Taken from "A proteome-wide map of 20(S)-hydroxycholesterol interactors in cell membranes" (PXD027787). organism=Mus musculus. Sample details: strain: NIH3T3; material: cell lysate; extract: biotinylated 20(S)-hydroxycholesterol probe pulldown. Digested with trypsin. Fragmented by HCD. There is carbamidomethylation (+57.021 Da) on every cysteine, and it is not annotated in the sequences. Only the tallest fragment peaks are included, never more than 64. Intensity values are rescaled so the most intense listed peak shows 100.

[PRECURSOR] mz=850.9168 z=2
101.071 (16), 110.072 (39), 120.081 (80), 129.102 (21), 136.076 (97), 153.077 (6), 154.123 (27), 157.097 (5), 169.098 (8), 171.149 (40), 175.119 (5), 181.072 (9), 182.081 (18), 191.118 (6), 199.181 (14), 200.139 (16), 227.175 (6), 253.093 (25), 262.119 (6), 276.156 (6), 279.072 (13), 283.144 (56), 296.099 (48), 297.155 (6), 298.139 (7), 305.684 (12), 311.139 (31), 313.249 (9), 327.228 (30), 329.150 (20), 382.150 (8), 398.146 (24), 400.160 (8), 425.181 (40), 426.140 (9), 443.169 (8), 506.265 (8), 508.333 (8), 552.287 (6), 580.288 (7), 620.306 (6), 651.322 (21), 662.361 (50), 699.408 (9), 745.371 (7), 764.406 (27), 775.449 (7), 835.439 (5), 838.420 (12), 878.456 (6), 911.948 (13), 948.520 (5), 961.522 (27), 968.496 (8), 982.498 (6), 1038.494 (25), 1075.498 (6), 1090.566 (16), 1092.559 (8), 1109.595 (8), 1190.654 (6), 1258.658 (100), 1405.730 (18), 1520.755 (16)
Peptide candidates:
- [Carbamyl]-HDFPAEWIPATFAR - fairly high, 85%
Modifications: carbamylation on the N-terminus; Calculated mass: 1699.8107 Da; Precursor mass error: +4.9 ppm; Intensity explained: 36%; Bond coverage: 8 of 13; Taxon: Mus musculus; Observed mass: 1699.819 Da; Order taken from the database: P4-A5, P9-A13
Fragment assignments:
  175.12 y1 +R
  662.36 y6
  775.45 y7 +I
  961.52 y8 +W
  1090.57 y9 +E
  1258.66 y11 +PA
  1405.73 y12 +F
  1520.76 y13 +D
  181.07 b1 +[Carbamyl]-H
  296.10 b2 +D
  443.17 b3 +F
  153.08 a1
  298.14 int PAE
  110.07 immonium H
  120.08 immonium F